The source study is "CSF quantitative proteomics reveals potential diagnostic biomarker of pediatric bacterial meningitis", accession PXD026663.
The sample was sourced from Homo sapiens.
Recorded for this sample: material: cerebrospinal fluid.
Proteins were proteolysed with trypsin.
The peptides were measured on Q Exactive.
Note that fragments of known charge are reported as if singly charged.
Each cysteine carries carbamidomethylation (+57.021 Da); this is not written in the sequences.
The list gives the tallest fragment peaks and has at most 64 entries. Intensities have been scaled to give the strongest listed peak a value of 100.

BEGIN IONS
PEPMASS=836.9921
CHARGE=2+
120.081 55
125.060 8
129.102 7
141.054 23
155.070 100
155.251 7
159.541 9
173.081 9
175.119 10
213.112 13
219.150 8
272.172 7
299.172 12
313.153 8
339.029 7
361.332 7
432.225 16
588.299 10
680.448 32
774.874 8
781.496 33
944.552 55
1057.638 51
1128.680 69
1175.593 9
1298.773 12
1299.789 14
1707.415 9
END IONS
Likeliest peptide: FVQGLALYTPVVLPR
Estimated probability: 99%
Formula: C81H129N19O19
Calculated monoisotopic mass: 1671.9712 Da
Mass error: -0.9 ppm
Protein match: Angiotensinogen (AGT, P01019)
Protein's organism: Homo sapiens
Identified fragments: {"y1": 175.119, "y2": 272.172, "y6": 680.448, "y7": 781.496, "y8": 944.552, "y9": 1057.638, "y10": 1128.680, "y12": 1298.773, "b4": 432.225, "a2": 219.150, "QGL internal": 299.172, "immonium F": 120.081}